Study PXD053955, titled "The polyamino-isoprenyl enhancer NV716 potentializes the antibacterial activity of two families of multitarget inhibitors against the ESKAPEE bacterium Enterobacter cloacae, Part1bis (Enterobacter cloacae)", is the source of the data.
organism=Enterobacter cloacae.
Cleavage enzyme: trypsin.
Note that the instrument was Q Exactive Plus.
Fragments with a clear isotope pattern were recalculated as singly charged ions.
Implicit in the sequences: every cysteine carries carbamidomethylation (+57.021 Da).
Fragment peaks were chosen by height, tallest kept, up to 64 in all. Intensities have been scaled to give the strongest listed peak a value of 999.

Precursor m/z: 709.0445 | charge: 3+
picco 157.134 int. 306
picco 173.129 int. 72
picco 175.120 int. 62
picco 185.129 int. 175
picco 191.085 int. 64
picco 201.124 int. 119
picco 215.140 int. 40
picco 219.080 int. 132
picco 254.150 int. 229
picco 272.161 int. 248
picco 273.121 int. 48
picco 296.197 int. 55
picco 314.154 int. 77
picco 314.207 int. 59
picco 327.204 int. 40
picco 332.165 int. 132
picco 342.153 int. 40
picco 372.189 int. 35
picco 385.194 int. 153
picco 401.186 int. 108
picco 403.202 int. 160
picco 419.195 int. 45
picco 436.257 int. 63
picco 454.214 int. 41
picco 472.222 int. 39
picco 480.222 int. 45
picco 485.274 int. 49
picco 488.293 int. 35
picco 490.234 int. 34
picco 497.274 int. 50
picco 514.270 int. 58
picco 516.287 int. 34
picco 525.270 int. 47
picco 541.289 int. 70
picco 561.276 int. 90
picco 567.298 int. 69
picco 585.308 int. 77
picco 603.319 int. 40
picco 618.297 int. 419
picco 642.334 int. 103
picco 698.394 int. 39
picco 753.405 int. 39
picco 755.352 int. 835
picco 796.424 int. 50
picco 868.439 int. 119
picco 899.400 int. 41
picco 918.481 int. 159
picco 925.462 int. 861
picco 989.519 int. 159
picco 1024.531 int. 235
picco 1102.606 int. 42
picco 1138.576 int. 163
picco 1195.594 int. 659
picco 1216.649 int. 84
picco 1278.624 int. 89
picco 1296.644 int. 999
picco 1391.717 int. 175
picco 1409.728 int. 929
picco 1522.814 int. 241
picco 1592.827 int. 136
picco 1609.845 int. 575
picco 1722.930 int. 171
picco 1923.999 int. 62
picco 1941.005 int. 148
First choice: AISMLSILTGNVGIHGGNSGAR (very high, 99%)
Formula: C89H153N29O29S
Mass error: +0.3 ppm
Intensity explained: 88%
Bond coverage: 16 of 21
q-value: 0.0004
Residues the ladder does not order: A1-I2, G17-A21
Fragment annotation:
| m/z | ion |
|---|---|
| 157.13 | a2 |
| 173.13 | internal-IS-CO |
| 175.12 | y1 |
| 185.13 | b2 |
| 191.09 | internal-SM-CO |
| 201.12 | internal-IS |
| 215.14 | internal-LT |
| 219.08 | internal-SM |
| 254.15 | b3-H2O |
| 272.16 | b3 |
| 273.12 | internal-TGN |
| 296.20 | internal-LSI-H2O |
| 314.15 | internal-ISM-H2O |
| 314.21 | internal-LSI |
| 332.17 | internal-ISM |
| 372.19 | internal-TGNV |
| 385.19 | b4-H2O |
| 403.20 | b4 |
| 419.20 | internal-SMLS |
| 488.29 | a5 |
| 516.29 | b5 |
| 561.28 | y6 |
| 585.31 | b6-H2O |
| 603.32 | b6 |
| 618.30 | y7 |
| 698.39 | b7-H2O |
| 755.35 | y8 |
| 796.42 | y17-H2O²⁺ |
| 868.44 | y9 |
| 918.48 | y19-H2O²⁺ |
| 925.46 | y10 |
| 1024.53 | y11 |
| 1138.58 | y12 |
| 1195.59 | y13 |
| 1278.62 | y14-H2O |
| 1296.64 | y14 |
| 1391.72 | y15-H2O |
| 1409.73 | y15 |
| 1522.81 | y16 |
| 1592.83 | y17-NH3 |
| 1609.85 | y17 |
| 1722.93 | y18 |
| 1941.01 | y20 |